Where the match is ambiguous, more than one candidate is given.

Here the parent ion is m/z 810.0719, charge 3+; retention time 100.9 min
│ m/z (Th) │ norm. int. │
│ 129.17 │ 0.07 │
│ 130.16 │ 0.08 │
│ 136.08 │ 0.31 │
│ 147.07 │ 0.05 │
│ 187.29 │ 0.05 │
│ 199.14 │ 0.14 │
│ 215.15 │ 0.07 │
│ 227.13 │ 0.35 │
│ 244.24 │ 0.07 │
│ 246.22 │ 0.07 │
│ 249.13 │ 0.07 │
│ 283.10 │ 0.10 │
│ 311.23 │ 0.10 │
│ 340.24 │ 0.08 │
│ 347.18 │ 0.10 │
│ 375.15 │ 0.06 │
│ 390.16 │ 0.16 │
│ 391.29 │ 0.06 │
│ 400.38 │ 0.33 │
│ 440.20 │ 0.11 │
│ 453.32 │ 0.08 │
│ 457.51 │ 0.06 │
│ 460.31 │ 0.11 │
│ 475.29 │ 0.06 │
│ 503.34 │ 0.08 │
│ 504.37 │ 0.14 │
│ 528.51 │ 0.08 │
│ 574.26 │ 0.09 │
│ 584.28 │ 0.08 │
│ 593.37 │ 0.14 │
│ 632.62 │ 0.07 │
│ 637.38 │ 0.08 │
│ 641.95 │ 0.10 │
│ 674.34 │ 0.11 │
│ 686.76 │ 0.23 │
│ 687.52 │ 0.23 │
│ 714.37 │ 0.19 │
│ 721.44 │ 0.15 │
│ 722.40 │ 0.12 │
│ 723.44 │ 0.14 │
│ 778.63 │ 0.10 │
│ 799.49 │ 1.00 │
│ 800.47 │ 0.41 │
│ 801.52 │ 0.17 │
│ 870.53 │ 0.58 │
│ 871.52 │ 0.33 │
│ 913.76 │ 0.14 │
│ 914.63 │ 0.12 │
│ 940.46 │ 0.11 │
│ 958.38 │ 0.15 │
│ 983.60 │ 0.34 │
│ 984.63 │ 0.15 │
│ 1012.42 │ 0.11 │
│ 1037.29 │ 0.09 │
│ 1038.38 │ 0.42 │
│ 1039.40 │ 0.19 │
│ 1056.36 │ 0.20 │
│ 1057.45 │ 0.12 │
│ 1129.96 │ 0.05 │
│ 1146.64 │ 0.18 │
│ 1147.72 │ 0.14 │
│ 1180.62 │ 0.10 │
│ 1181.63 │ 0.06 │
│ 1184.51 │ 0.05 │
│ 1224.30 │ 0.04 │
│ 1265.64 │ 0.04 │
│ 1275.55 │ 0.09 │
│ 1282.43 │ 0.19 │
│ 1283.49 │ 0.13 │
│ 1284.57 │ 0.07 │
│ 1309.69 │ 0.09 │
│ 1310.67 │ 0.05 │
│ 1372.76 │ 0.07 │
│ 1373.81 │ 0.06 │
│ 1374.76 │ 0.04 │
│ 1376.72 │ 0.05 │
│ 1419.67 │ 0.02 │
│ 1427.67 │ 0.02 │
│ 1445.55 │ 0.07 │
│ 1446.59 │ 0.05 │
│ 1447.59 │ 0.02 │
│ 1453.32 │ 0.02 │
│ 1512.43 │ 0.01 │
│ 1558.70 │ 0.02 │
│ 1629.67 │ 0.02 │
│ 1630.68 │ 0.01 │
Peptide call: GRTWT(+79.97)LCGTPEYLAPEIILSK - weak; GRT(+79.97)WTLCGTPEYLAPEIILSK - very weak
Measured neutral mass: 2427.194 Da
Annotation for the first candidate:
799.49,y7
870.53,y8
1038.38,b9-H2O
800.47,y7 13C
983.60,y9
400.38,y7^2
871.52,y8 13C
136.08,imm Y
686.76,y12^2
1056.36,b9
714.37,b12-H2O^2
1282.43,b11
1146.64,y10
984.63,y9 13C
958.38,b9-H3PO4
723.44,b12^2
1147.72,y10 13C
1283.49,b11 13C
674.34,b12-H3PO4^2
460.31,y4
347.18,y3
641.95,b11^2
574.26,y10^2
528.51,b10-H3PO4^2 or b9^2
130.16,y1-NH3
584.28,b5-H3PO4
129.17,y1-H2O
1445.55,b12
1372.76,y12
1373.81,y12 13C
1446.59,b12 13C
147.07,y1
1184.51,b11-H3PO4
1629.67,b14
1558.70,b13
1630.68,b14 13C

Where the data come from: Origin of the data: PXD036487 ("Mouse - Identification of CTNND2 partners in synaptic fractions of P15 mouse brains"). Taxonomy: Mus musculus. Experimental condition: strain: Swiss; material: brain synaptic membrane fraction; time: postnatal day 15. Proteolysis: trypsin. Instrument: Orbitrap Fusion (fragmentation by HCD). Fragment tolerance: 0.5 m/z.